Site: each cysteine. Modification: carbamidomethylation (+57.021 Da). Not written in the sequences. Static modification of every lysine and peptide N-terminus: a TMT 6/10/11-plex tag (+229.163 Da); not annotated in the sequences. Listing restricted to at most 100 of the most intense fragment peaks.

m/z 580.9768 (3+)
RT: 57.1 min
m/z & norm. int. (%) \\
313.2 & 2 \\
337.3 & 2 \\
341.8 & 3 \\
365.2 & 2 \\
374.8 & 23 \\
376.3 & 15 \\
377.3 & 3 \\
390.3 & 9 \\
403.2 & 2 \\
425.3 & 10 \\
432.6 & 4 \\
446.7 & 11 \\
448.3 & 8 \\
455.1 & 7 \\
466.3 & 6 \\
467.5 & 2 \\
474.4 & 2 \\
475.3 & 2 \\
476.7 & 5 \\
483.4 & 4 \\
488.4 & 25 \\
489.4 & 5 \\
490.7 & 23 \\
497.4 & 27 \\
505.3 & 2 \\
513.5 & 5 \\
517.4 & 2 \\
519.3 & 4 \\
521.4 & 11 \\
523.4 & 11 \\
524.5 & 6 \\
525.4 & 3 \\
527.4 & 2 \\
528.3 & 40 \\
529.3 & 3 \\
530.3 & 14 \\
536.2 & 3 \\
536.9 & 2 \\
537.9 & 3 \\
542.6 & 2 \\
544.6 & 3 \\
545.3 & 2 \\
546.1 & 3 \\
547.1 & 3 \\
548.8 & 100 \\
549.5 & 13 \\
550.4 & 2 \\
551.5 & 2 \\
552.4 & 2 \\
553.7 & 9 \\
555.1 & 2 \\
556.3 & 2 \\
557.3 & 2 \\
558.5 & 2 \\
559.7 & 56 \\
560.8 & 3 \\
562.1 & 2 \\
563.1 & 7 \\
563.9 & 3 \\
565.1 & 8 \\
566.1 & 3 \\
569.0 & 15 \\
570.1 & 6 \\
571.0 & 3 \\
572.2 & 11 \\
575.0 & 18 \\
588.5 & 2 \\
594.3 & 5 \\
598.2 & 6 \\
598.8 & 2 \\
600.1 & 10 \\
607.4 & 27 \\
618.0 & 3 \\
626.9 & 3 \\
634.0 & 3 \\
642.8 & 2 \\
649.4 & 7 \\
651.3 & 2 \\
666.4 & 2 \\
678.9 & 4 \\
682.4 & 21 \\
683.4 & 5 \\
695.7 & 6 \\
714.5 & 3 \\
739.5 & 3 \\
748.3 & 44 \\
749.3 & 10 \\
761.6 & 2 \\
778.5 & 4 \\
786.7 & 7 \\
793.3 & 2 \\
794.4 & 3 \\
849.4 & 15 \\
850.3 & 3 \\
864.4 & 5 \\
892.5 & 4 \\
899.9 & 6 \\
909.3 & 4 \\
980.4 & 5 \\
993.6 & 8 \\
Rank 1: AQVPGPLTPEM[Oxidation]EAR
Certainty: high
Could also be: none
Precursor mass error: +0.4 ppm
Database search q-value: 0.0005
From protein: tRNA endonuclease ANKZF1 (ANKZF1, Q9H8Y5)
Location: 600-613
Species: Homo sapiens
Measured neutral mass: 1739.909 Da
Ion assignments:
  374.8 y6++
  390.3 b6++
  425.3 y7++
  446.7 b7++
  488.4 b8-H2O++
  497.4 b8++
  521.4 y9-H2O++
  528.3 b3
  529.3 b3 iso1
  530.3 y9++
  575.0 precursor-H2O+++
  607.4 y11++ or b4-H2O
  651.3 y5
  682.4 b5
  683.4 b5 iso1
  748.3 y6
  749.3 y6 iso1
  849.4 y7
  850.3 y7 iso1
  892.5 b7
  993.6 b8

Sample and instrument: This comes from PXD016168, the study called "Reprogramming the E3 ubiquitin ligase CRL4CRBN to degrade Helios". The sample derives from Homo sapiens. Sample conditions: run type: fraction series; strain: Jurkat; material: cells; health: T-cell acute lymphoblastic leukemia cell line; time: 4 hours; tmt channels: vehicle (DMSO) x3, ALV1 1 µM, ALV2 1 µM; fraction: 2. Protease: trypsin. Tandem mass spectra were obtained on Orbitrap Fusion Lumos by means of CID fragmentation. The fragment scans are low resolution (about ±0.5 m/z).